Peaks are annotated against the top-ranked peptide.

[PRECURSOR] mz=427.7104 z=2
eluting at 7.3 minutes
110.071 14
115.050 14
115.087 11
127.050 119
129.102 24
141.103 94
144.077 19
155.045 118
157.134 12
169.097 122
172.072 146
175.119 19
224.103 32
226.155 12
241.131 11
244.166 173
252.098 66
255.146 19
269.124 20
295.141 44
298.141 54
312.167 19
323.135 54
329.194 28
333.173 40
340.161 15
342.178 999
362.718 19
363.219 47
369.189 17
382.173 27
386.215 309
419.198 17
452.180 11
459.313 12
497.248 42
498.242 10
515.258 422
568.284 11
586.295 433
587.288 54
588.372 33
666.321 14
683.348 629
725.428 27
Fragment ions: 115.050 [int. GG], 141.103 [int. PA-28], 144.077 [a2], 155.045 [b2-17], 169.097 [int. PA], 172.072 [b2], 175.119 [y1], 241.131 [a3], 252.098 [b3-17], 255.146 [y2-17], 269.124 [b3], 298.141 [int. PAE], 312.167 [y3-17], 323.135 [b4-17], 329.194 [y3], 333.173 [y7-18(2+)], 340.161 [b4], 342.178 [y7(2+)], 369.189 [y4-17], 386.215 [y4], 419.198 [precursor-17(2+)], 452.180 [b5-17], 497.248 [y5-18], 515.258 [y5], 568.284 [y6-18], 586.295 [y6], 666.321 [y7-17], 683.348 [y7]
ID: GNPAEGGPR (prob. 0.99)
PTMs: none
Calculated monoisotopic mass: 853.4042 Da
Backbone bonds with an ion: 6 of 8
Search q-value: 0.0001
Species: Methanococcus maripaludis
Measured neutral mass: 853.406 Da
Stretches of unproven order: G1-N2, G7-P8

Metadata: The study covers Nitratidesulfovibrio vulgaris str. Hildenborough and Methanococcus maripaludis S2. Proteins were cut into peptides with trypsin. Fragmentation was carried out by HCD, with Orbitrap Exploris 480 as the instrument.